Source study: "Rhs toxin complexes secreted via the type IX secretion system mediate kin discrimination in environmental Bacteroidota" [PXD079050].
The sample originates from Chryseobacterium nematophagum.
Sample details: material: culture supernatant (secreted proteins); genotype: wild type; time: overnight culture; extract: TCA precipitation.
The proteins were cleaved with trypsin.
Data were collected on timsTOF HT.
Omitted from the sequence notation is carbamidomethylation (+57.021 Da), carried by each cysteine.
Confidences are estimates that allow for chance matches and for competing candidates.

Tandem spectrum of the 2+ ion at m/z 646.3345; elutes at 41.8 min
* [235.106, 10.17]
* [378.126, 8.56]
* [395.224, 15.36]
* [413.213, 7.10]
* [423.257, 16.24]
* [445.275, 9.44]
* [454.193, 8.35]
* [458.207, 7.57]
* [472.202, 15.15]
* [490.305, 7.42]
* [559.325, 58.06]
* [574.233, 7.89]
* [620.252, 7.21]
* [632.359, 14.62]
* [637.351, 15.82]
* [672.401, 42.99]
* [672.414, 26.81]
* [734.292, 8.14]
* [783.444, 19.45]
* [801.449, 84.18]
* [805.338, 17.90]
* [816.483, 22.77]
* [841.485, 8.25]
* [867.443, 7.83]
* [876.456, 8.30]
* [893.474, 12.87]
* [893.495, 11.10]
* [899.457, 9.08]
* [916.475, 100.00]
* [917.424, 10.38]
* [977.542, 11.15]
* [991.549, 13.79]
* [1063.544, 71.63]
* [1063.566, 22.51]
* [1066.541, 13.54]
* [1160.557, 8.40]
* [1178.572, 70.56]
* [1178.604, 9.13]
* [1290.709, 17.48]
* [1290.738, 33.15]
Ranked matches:
* IDFDELNANIK (99%)
Modifications: none
Elemental formula: C57H90N14O20
Calculated mass: 1290.6456 Da
Mass error: +6.9 ppm
Share of listed intensity explained: 58%
Bond coverage: 7 of 10
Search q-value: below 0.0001
Explained peaks:
* [235.106, 10.17] = none
* [378.126, 8.56] = none
* [395.224, 15.36] = none
* [413.213, 7.10] = internal LNAN
* [423.257, 16.24] = none
* [445.275, 9.44] = y4
* [454.193, 8.35] = none
* [458.207, 7.57] = none
* [472.202, 15.15] = internal DELN
* [490.305, 7.42] = none
* [559.325, 58.06] = y5
* [574.233, 7.89] = none
* [620.252, 7.21] = b5
* [632.359, 14.62] = none
* [637.351, 15.82] = none
* [672.401, 42.99] = y6
* [672.414, 26.81] = none
* [734.292, 8.14] = none
* [783.444, 19.45] = y7-18
* [801.449, 84.18] = y7
* [805.338, 17.90] = none
* [816.483, 22.77] = none
* [841.485, 8.25] = none
* [867.443, 7.83] = none
* [876.456, 8.30] = none
* [893.474, 12.87] = none
* [893.495, 11.10] = none
* [899.457, 9.08] = y8-17
* [916.475, 100.00] = y8
* [917.424, 10.38] = none
* [977.542, 11.15] = none
* [991.549, 13.79] = none
* [1063.544, 71.63] = y9
* [1063.566, 22.51] = none
* [1066.541, 13.54] = none
* [1160.557, 8.40] = y10-18
* [1178.572, 70.56] = y10
* [1178.604, 9.13] = none
* [1290.709, 17.48] = none
* [1290.738, 33.15] = none